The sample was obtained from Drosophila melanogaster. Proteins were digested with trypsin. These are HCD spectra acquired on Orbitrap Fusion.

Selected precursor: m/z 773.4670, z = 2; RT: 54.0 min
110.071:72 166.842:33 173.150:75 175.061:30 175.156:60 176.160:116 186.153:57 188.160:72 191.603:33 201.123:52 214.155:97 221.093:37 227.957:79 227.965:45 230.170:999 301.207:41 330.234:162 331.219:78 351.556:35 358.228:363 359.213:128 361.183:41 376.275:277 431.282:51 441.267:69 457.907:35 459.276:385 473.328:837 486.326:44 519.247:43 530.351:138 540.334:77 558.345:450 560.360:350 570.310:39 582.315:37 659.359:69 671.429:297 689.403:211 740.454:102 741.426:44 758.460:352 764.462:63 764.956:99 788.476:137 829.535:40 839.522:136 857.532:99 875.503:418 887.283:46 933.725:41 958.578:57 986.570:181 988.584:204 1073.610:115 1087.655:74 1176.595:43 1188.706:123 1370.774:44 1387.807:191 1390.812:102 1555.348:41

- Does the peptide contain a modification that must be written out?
  Yes, specifically a TMT 6/10/11-plex tag on the N-terminus and a TMT 6/10/11-plex tag on K10.

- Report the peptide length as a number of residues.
  10 residues long.

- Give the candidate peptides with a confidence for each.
  [+229.1629]-QTVISVESPK[+229.1629], probability 99%

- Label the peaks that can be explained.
  230.170	cleaved tag
473.328	y2
558.345	b3
875.503	y6
459.276	b2
358.228	b1
758.460	b5
560.360	y3
671.429	b4
376.275	y1
689.403	y4
988.584	y7
986.570	b7
330.234	a1
530.351	a3
788.476	y5
839.522	b6-H2O
1188.706	y9
1073.610	b8
740.454	b5-H2O
764.956	precursor-NH3²⁺
857.532	b6
540.334	b3-H2O
1087.655	y8
441.267	b2-H2O
764.462	precursor-H2O²⁺
958.578	a7
201.123	int TV
431.282	a2
829.535	a6